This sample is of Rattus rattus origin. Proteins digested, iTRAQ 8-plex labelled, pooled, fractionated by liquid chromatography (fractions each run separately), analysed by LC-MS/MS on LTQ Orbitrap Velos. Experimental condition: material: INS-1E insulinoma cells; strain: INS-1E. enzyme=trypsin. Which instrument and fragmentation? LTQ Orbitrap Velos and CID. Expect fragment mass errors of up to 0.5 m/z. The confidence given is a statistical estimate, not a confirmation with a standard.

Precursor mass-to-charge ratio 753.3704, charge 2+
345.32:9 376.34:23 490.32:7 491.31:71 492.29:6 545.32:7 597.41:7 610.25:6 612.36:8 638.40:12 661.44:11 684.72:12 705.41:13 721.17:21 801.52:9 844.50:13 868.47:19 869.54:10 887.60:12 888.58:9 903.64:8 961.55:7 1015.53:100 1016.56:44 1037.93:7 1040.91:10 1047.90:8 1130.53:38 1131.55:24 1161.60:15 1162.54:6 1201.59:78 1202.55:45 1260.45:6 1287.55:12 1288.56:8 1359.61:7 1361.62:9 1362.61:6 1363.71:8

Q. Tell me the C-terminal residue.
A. Arginine (R)

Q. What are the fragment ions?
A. 345.32 y3, 545.32 y5, 705.41 y6, 868.47 y7, 1015.53 y8, 1130.53 y9, 376.34 b1, 491.31 b2, 638.40 b3, 801.52 b4, 961.55 b5, 1161.60 b7, 492.29 b2 isotope, 869.54 y7 isotope, 1016.56 y8 isotope, 1131.55 y9 isotope, 1162.54 b7 isotope

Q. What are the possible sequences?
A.
  [iTRAQ8plex]-ADFYC[Carbamidomethyl]AEVAR, probability 99%

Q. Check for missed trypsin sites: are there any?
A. There are none.

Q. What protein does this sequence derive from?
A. Coiled-coil domain containing 97 (Ccdc97, D4A4L2, Rattus norvegicus), residues 132 to 141.

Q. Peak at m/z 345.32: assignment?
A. m/z 345.32 is due to y3, that is, the last 3 residues (VAR), charge 1+.